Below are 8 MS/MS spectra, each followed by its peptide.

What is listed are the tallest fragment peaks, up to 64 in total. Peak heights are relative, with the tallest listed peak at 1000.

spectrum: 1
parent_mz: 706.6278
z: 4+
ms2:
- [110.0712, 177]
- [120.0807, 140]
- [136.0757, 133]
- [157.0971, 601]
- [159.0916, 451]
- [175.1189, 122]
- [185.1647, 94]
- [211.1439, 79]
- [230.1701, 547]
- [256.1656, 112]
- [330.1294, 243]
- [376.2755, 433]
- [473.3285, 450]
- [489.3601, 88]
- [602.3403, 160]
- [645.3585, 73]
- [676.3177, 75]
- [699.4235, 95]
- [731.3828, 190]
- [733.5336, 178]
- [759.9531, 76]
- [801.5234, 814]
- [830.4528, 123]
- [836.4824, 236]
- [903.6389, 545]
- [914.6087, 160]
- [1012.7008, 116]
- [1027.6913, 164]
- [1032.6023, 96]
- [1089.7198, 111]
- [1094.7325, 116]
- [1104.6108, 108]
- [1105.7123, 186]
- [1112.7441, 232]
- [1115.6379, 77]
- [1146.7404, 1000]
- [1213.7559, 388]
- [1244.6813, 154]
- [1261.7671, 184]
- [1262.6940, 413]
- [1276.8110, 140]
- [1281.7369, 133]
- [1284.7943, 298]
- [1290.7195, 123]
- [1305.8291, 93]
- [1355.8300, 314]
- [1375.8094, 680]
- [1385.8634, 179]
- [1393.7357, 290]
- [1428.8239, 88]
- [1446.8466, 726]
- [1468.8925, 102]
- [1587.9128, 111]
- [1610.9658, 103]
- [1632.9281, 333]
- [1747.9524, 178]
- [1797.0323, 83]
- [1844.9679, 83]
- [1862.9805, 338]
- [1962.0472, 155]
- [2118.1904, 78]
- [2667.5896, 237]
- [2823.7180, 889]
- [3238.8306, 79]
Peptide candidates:
- [TMT6plex]-LQVEHPVTEMITGTDLVEWQLR, 90%
Chemical formula: C123[13C]4H204N31[15N]O38S | Theoretical neutral mass: 2822.4840 Da | Protein: Methylcrotonoyl-CoA carboxylase subunit alpha, mitochondrial (MCCC1, Q96RQ3) | Residues the ladder does not order: L1-E4, P6-V7, T8-E9, I11-L16, W19-L21
Fragment annotation: 175.1189 is y1 | 602.3403 is y4 | 731.3828 is y5 | 830.4528 is y6 | 699.4235 is b4 | 836.4824 is b5 | 1032.6023 is b7 | 1262.6940 is b9 | 1393.7357 is b10 | 1115.6379 is b8-H2O | 1244.6813 is b9-H2O | 110.0712 is H immonium | 159.0916 is W immonium | 230.1701 is tag ion

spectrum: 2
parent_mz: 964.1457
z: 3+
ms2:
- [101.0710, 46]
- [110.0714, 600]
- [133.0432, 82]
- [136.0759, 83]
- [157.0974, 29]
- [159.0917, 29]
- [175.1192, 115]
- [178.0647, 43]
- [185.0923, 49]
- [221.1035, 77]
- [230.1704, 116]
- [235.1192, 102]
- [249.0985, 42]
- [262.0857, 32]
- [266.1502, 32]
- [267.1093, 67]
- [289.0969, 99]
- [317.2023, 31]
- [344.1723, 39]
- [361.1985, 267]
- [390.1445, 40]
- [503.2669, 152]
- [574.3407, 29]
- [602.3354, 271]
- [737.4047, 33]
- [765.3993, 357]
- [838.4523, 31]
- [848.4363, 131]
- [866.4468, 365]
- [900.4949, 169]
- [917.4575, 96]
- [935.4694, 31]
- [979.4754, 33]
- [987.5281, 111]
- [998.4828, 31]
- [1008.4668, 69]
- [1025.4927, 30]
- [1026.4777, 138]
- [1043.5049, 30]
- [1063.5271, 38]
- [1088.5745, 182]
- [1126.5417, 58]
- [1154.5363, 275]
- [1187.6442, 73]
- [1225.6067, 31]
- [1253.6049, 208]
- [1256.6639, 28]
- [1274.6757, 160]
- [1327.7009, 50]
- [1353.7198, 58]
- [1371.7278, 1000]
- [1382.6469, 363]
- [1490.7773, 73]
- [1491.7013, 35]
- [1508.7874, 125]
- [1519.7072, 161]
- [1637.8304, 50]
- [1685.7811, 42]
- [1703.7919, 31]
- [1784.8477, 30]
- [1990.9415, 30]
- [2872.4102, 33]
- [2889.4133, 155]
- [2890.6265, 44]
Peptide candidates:
- [TMT6plex]-SGEVYTC[Carbamidomethyl]QVEHPSVTSPLTVEWR, 99%
Chemical formula: C124[13C]4H197N32[15N]O41S | Theoretical neutral mass: 2889.4170 Da | Residues the ladder does not order: G2-E3, P17-E21
Fragment annotation: 175.1192 is y1 | 361.1985 is y2 | 900.4949 is y7 | 987.5281 is y8 | 1088.5745 is y9 | 1187.6442 is y10 | 1274.6757 is y11 | 1371.7278 is y12 | 1508.7874 is y13 | 1637.8304 is y14 | 1063.5271 is y18²⁺ | 317.2023 is b1 | 503.2669 is b3 | 602.3354 is b4 | 765.3993 is b5 | 866.4468 is b6 | 1026.4777 is b7 | 1154.5363 is b8 | 1253.6049 is b9 | 1382.6469 is b10 | 1519.7072 is b11 | 1703.7919 is b13 | 1990.9415 is b16 | 344.1723 is y2-NH3 | 1256.6639 is y11-H2O | 1353.7198 is y12-H2O | 1490.7773 is y13-H2O | 848.4363 is b6-H2O | 1008.4668 is b7-H2O | 1685.7811 is b13-H2O | 1784.8477 is b14-H2O | 574.3407 is a4 | 737.4047 is a5 | 838.4523 is a6 | 998.4828 is a7 | 1126.5417 is a8 | 1225.6067 is a9 | 157.0974 is internal PS-CO | 185.0923 is internal PS | 235.1192 is internal HP | 249.0985 is internal EH-H2O | 262.0857 is internal TC[Carbamidomethyl] | 267.1093 is internal EH | 289.0969 is internal C[Carbamidomethyl]Q | 390.1445 is internal TC[Carbamidomethyl]Q | 101.0710 is Q immonium | 110.0714 is H immonium | 133.0432 is C(cam) immonium | 136.0759 is Y immonium | 159.0917 is W immonium | 230.1704 is tag ion

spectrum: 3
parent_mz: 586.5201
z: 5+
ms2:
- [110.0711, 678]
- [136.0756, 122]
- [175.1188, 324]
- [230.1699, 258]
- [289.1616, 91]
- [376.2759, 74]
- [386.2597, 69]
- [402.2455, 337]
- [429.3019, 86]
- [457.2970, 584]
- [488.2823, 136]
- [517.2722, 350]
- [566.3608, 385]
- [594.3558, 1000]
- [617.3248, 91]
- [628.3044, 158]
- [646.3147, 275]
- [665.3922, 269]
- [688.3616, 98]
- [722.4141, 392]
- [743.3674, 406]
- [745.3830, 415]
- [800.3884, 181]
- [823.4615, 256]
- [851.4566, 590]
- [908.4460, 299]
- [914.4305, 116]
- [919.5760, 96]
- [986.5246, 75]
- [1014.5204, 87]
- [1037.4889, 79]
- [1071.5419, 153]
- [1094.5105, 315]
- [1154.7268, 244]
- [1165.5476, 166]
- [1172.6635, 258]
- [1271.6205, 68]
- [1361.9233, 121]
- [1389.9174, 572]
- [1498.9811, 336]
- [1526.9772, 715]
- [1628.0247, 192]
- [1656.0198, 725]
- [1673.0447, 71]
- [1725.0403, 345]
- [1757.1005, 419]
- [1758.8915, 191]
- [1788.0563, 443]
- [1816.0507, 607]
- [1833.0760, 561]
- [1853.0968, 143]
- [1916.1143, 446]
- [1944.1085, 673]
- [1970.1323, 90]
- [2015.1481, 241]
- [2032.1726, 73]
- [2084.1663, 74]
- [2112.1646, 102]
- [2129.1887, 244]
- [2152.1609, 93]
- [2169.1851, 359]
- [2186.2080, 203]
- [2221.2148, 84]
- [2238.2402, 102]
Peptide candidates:
- [TMT6plex]-K[TMT6plex]FQGIK[TMT6plex]HEC[Carbamidomethyl]QANGPEDLNR, 99%
Chemical formula: C118[13C]12H209N34[15N]3O37S | Theoretical neutral mass: 2927.5644 Da | Protein: Destrin (DSTN, P60981) | Residues the ladder does not order: K1-G4, I5-K6
Fragment annotation: 175.1188 is y1 | 289.1616 is y2 | 402.2455 is y3 | 517.2722 is y4 | 646.3147 is y5 | 743.3674 is y6 | 800.3884 is y7 | 914.4305 is y8 | 919.5760 is b4 | 1389.9174 is b6 | 1526.9772 is b7 | 1656.0198 is b8 | 1816.0507 is b9 | 1944.1085 is b10 | 2015.1481 is b11 | 2129.1887 is b12 | 2186.2080 is b13 | 628.3044 is y5-H2O | 2112.1646 is b12-NH3 | 2169.1851 is b13-NH3 | 1361.9233 is a6 | 1498.9811 is a7 | 1628.0247 is a8 | 1788.0563 is a9 | 1916.1143 is a10 | 110.0711 is H immonium | 230.1699 is tag ion

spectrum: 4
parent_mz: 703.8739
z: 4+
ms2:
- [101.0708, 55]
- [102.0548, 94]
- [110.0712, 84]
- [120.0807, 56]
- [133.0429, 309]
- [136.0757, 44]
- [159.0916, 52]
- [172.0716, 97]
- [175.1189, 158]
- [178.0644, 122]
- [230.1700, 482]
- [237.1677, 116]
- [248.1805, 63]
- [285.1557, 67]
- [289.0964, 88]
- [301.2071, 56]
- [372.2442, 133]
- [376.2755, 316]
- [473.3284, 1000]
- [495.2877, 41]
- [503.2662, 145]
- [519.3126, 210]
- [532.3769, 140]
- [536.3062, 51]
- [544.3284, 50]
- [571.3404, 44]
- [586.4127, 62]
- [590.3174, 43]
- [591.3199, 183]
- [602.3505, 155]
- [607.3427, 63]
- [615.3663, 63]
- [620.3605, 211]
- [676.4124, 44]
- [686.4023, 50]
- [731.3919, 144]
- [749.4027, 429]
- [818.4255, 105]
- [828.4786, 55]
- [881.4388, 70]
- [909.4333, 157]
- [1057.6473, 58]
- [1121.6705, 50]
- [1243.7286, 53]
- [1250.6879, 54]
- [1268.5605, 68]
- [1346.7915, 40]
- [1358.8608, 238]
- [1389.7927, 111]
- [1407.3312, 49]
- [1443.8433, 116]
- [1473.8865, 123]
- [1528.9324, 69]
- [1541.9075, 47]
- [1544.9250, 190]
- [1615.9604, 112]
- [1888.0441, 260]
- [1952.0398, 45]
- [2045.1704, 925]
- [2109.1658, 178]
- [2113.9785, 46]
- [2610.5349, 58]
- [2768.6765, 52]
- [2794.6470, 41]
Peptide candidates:
- [TMT6plex]-AAFTEC[Carbamidomethyl]C[Carbamidomethyl]QAADK[TMT6plex]AAC[Carbamidomethyl]LLPK[TMT6plex], 99%
Chemical formula: C113[13C]12H205N28[15N]3O35S3 | Theoretical neutral mass: 2811.4690 Da | Protein: Albumin (ALB, P02768) | Residues the ladder does not order: C7-Q8, K12-C15
Fragment annotation: 376.2755 is y1 | 473.3284 is y2 | 237.1677 is y2²⁺ | 586.4127 is y3 | 1358.8608 is y8 | 1473.8865 is y9 | 1544.9250 is y10 | 1615.9604 is y11 | 301.2071 is b1 | 372.2442 is b2 | 519.3126 is b3 | 620.3605 is b4 | 749.4027 is b5 | 909.4333 is b6 | 1268.5605 is b9 | 2113.9785 is b15 | 602.3505 is b4-H2O | 731.3919 is b5-H2O | 881.4388 is a6 | 289.0964 is internal C[Carbamidomethyl]Q | 544.3284 is internal ADK[TMT6plex] | 615.3663 is internal AADK[TMT6plex] | 101.0708 is Q immonium | 102.0548 is E immonium | 120.0807 is F immonium | 133.0429 is C(cam) immonium | 230.1700 is tag ion

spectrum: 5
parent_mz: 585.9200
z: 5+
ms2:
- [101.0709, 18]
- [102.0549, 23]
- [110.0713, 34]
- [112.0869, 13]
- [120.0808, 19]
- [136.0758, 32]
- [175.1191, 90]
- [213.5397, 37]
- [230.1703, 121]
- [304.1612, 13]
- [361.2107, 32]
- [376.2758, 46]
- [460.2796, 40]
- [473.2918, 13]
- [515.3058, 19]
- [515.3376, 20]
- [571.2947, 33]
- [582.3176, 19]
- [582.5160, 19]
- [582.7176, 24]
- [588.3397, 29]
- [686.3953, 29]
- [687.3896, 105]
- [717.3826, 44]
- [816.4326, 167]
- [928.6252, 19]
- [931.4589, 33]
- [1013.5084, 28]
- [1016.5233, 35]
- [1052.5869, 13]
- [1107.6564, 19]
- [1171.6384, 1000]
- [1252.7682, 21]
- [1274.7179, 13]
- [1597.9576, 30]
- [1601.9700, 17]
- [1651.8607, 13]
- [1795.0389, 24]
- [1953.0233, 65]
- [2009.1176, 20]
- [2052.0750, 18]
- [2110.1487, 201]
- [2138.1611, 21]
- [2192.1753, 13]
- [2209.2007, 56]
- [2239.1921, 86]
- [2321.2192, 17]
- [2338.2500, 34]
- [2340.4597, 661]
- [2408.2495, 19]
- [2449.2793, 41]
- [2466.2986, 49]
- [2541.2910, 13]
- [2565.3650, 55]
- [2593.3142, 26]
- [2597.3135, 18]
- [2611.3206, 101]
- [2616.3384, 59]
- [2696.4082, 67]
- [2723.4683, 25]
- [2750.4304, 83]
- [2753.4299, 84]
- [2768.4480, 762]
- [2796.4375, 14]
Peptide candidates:
- [TMT6plex]-MVQEAEK[TMT6plex]YK[TMT6plex]AEDEVQRER, 99%
Chemical formula: C117[13C]12H212N31[15N]3O40S | Theoretical neutral mass: 2924.5634 Da | Protein: Heat shock 70 kDa protein 1A (HSPA1A, P0DMV8) | Residues the ladder does not order: Y8-K9, A10-E11
Fragment annotation: 175.1191 is y1 | 304.1612 is y2 | 687.3896 is y5 | 816.4326 is y6 | 931.4589 is y7 | 1651.8607 is y11 | 2009.1176 is y12 | 2138.1611 is y13 | 2209.2007 is y14 | 2565.3650 is y17 | 361.2107 is b1 | 460.2796 is b2 | 588.3397 is b3 | 717.3826 is b4 | 1274.7179 is b7 | 1795.0389 is b9 | 2110.1487 is b12 | 2239.1921 is b13 | 2338.2500 is b14 | 2466.2986 is b15 | 571.2947 is y4-NH3 | 2192.1753 is y14-NH3 | 2321.2192 is b14-NH3 | 2449.2793 is b15-NH3 | 582.3176 is p-H2O⁵⁺ | 582.5160 is p-NH3⁵⁺ | 101.0709 is Q immonium | 102.0549 is E immonium | 112.0869 is R-NH3 immonium | 136.0758 is Y immonium | 230.1703 is tag ion | 582.7176 is p-NH3⁵⁺+i

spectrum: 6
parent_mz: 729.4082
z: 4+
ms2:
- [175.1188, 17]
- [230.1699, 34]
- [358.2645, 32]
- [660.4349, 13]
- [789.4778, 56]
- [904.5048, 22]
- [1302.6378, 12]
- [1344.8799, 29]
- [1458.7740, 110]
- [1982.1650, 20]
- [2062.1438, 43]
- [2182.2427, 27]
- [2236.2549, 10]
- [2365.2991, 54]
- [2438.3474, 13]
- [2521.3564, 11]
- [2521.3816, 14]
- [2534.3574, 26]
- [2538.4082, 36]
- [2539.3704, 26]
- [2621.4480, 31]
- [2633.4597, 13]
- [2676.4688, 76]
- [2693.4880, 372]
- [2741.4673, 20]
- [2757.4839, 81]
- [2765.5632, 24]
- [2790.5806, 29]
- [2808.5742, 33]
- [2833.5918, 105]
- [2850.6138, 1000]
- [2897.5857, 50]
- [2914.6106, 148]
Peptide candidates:
- [TMT6plex]-M[Oxidation]VQEAEK[TMT6plex]YK[TMT6plex]AEDEK[TMT6plex]QR, 90%
Chemical formula: C115[13C]16H216N28[15N]4O39S | Theoretical neutral mass: 2913.6041 Da | Protein: Heat shock cognate 71 kDa protein (HSPA8, P11142) | Residues the ladder does not order: V2-E4, A5-E6, K7-E11, K14-Q15
Fragment annotation: 175.1188 is y1 | 660.4349 is y3 | 789.4778 is y4 | 904.5048 is y5 | 1982.1650 is y10 | 2182.2427 is y12 | 2538.4082 is y15 | 2521.3816 is y15-NH3 | 2062.1438 is b12-CH4SO | 2914.6106 is p | 230.1699 is tag ion

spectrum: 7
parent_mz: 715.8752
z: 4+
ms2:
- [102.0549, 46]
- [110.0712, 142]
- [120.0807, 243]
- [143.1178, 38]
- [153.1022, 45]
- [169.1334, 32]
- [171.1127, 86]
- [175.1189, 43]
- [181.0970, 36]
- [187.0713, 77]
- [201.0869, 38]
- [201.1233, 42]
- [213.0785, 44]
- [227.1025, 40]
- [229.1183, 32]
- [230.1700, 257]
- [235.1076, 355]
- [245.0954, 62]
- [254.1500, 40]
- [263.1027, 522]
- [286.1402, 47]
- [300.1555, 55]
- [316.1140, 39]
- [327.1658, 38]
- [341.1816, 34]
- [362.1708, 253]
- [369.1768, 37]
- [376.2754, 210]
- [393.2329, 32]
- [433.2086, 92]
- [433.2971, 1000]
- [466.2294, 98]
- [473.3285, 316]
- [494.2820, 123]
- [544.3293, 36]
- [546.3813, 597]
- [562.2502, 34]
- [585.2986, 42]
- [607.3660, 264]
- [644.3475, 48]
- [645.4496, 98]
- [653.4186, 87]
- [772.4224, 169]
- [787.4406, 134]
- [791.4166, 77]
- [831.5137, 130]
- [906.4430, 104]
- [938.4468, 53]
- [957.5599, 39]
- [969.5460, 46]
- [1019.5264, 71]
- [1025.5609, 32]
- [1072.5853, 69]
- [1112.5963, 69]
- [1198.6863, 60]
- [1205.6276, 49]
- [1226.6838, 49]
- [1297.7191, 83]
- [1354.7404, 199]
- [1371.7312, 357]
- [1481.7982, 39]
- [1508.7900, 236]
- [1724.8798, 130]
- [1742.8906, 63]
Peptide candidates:
- [TMT6plex]-TILDDLRAEDHFSVIDFNQNIR, 90%
Chemical formula: C123[13C]4H199N34[15N]O40 | Theoretical neutral mass: 2859.4718 Da | Protein: Inter-alpha-trypsin inhibitor heavy chain H2 (ITIH2, P19823) | Residues the ladder does not order: T1-D5, L6-D10, N18-I21
Fragment annotation: 175.1189 is y1 | 644.3475 is y5 | 791.4166 is y6 | 906.4430 is y7 | 1019.5264 is y8 | 1205.6276 is y10 | 787.4406 is b5 | 1371.7312 is b10 | 1508.7900 is b11 | 1742.8906 is b13 | 1724.8798 is b13-H2O | 316.1140 is internal AED | 102.0549 is E immonium | 110.0712 is H immonium | 120.0807 is F immonium | 230.1700 is tag ion

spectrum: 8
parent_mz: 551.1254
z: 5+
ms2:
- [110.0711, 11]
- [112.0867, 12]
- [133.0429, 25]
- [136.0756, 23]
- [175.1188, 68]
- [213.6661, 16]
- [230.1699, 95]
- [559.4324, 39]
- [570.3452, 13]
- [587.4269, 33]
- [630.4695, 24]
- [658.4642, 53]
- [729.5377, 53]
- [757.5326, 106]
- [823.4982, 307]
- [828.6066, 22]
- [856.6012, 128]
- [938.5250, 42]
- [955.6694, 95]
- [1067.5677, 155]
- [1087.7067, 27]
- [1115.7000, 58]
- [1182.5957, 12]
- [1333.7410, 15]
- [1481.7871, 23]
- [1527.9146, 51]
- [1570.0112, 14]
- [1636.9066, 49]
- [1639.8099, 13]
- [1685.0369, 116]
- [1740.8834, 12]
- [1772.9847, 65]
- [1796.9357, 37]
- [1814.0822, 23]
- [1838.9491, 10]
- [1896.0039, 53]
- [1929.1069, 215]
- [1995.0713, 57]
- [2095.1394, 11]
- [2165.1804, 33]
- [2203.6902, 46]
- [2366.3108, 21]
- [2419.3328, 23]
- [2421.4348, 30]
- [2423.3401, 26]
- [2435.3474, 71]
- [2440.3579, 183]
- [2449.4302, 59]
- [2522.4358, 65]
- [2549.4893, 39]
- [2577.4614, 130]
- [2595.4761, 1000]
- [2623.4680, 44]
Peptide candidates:
- [TMT6plex]-K[TMT6plex]AVVVC[Carbamidomethyl]PK[TMT6plex]DEDYK[TMT6plex]QR, 99%
Chemical formula: C111[13C]16H211N27[15N]4O33S | Theoretical neutral mass: 2750.5924 Da | Protein: Heterogeneous nuclear ribonucleoprotein U (HNRNPU, Q00839) | Residues the ladder does not order: P7-K8, Y12-K13
Fragment annotation: 175.1188 is y1 | 823.4982 is y4 | 938.5250 is y5 | 1067.5677 is y6 | 1182.5957 is y7 | 1636.9066 is y9 | 1796.9357 is y10 | 1896.0039 is y11 | 1995.0713 is y12 | 2165.1804 is y14 | 587.4269 is b1 | 658.4642 is b2 | 757.5326 is b3 | 856.6012 is b4 | 955.6694 is b5 | 1115.7000 is b6 | 1570.0112 is b8 | 1685.0369 is b9 | 1814.0822 is b10 | 1929.1069 is b11 | 2449.4302 is b13 | 559.4324 is a1 | 630.4695 is a2 | 729.5377 is a3 | 828.6066 is a4 | 1087.7067 is a6 | 2421.4348 is a13 | 570.3452 is internal PK[TMT6plex]D | 112.0867 is R-NH3 immonium | 133.0429 is C(cam) immonium | 136.0756 is Y immonium | 230.1699 is tag ion

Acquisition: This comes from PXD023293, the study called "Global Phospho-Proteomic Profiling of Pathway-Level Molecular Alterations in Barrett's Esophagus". The sample was sourced from Homo sapiens. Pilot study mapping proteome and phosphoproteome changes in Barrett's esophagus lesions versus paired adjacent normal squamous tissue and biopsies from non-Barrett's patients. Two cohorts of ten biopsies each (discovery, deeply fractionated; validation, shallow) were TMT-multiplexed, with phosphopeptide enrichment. Protein digestion was performed with trypsin. Mass spectrometer used: Q Exactive HF-X. Charge deconvolution was applied to those fragments whose charge was readable.